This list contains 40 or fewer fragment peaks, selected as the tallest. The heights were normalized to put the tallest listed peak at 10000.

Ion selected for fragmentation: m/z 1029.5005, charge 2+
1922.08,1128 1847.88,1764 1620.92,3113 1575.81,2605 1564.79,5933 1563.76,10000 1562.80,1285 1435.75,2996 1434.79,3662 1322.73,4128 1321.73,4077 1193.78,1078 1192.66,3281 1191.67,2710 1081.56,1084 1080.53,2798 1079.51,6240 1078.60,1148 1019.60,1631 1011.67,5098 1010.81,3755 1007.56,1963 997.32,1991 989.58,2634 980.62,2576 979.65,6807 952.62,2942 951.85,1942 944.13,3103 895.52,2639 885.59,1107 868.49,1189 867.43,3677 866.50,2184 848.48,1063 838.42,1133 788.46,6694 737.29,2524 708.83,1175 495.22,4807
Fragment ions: 495.22 (y5), 737.29 (y7), 866.50 (y8), 979.65 (y9), 1191.67 (y11), 1575.81 (y14), 788.46 (y14 2+), 895.52 (y16 2+), 867.43 (b8), 1079.51 (b10), 1192.66 (b11), 1321.73 (b12), 1434.79 (b13), 1563.76 (b14), 1620.92 (b15), 848.48 (y8-H2O), 952.62 (y17 2+ or b18 2+), 868.49 (b8 iso1), 980.62 (y9 iso1), 1080.53 (b10 iso1), 1193.78 (b11 iso1), 1322.73 (b12 iso1), 1435.75 (b13 iso1), 1564.79 (b14 iso1)
Peptide call: GPNVDMSR[Label:13C(6)15N(4)]PDIEIEGPEGK[Label:13C(6)15N(2)]
Reliability: 0.99
Mods: a heavy SILAC label on R8 and a heavy SILAC label on K19; Precursor error: +0.5 ppm; Share of listed intensity explained: 74%; Cleavages seen: 9 of 18; Protein: AHNAK nucleoprotein (Ahnak, E9Q616)

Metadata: Sample origin: Mus musculus. Recorded for this sample: strain: C2; material: myotubes; treatment: electrical pulse stimulation 4 h; time: differentiation day 4; extract: streptavidin pull-down of biotinylated proteins; mixed conditions: BirA* control, BirA*-FLNc d18-21 with biotin, BirA*-FLNc d18-21 without biotin. Peptides were produced with trypsin as the protease. Instrument: LTQ Orbitrap Elite. Fragment tolerance: 0.5 m/z.